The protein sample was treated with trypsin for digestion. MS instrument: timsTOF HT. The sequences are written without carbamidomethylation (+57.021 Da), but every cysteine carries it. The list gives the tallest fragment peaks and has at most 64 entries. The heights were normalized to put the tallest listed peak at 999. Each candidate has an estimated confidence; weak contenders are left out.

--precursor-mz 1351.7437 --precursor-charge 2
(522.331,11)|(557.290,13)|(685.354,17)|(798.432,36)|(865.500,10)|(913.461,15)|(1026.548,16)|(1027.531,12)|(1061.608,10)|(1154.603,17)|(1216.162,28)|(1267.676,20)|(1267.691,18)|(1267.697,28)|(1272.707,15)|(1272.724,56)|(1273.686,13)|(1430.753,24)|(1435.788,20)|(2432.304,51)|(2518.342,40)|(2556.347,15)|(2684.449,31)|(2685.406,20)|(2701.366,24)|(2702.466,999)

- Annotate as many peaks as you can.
  522.331: y4, 865.500: y7, 1061.608: y9, 1272.724: y11, 1435.788: y12, 1216.162: y21^2, 2518.342: y22, 557.290: b6, 685.354: b7, 798.432: b8, 913.461: b9, 1026.548: b10, 1154.603: b11, 1267.691: b12, 1430.753: b13, 2556.347: b23, 2702.466: precursor

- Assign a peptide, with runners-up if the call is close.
  LASPSTQLDIQIYPNPVTEILYVK, probability 0.99

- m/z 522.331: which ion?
  What appears at m/z 522.331 is y4, namely the last 4 residues (LYVK), charge 1+.

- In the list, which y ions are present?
  y4, y7, y9, y11, y12, y21 and y22.

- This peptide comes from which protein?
  T9SS C-terminal target domain-containing protein (D1632_03715, A0A3M7LG42), residues 216 to 239 (not unique: other genes encoding it, 1).

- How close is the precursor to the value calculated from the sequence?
  The calculated m/z comes out at 1351.7362, for an error of +5.6 ppm.